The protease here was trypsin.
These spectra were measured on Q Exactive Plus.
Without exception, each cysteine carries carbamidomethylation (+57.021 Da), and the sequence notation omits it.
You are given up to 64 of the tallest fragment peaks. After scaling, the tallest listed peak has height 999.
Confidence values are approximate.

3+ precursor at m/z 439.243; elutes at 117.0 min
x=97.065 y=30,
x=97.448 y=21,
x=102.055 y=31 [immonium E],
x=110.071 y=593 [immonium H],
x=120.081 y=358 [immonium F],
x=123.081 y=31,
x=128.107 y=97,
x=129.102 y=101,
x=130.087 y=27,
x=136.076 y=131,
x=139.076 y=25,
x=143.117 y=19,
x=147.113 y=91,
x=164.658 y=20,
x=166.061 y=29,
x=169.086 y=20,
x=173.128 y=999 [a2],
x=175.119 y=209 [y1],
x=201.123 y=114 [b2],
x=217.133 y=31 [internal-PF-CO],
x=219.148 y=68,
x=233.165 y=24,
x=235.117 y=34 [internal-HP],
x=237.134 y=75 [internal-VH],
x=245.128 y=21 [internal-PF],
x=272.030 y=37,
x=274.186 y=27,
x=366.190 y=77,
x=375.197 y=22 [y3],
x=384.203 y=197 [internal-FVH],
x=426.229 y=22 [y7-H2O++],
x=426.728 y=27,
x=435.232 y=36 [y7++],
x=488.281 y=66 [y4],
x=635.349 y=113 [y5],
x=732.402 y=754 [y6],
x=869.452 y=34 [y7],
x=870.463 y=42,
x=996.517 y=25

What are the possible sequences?
SLFVHPFLAER
Confidence in the match: 0.99